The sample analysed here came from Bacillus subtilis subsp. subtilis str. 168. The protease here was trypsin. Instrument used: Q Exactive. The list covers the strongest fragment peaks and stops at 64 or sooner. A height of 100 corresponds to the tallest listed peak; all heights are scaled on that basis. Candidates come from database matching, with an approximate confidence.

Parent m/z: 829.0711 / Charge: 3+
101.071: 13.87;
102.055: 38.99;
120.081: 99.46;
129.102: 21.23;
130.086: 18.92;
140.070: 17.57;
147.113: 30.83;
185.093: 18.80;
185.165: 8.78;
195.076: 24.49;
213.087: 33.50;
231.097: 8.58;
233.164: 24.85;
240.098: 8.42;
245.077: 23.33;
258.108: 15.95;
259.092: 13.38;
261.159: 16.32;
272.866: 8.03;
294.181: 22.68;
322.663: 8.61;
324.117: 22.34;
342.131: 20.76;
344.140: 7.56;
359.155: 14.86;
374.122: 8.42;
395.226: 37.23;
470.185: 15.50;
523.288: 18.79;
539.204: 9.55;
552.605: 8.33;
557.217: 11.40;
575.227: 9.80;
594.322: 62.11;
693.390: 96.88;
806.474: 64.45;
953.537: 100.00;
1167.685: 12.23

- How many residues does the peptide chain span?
  22 amino acid residues.

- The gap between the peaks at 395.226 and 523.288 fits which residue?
  Subtraction gives 128.062, which matches the residue mass of glutamine (Q) (128.059).

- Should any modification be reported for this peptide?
  Nope.

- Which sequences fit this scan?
  ETEQSAADLDEETLFLVAQTFK [confident, 99%]

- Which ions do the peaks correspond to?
  101.071 immonium Q; 102.055 a1; 120.081 immonium F; 129.102 y1-H2O; 130.086 y1-NH3; 147.113 y1; 213.087 b2-H2O; 231.097 b2; 233.164 internal-LF-CO; 240.098 internal-EQ-H2O; 245.077 internal-DE; 258.108 internal-EQ; 259.092 internal-EE; 261.159 internal-LF; 294.181 y2; 342.131 b3-H2O; 359.155 internal-TEQ; 395.226 y3; 470.185 b4-H2O; 523.288 y4; 557.217 b5-H2O; 575.227 b5; 594.322 y5; 693.390 y6; 806.474 y7; 953.537 y8; 1167.685 y10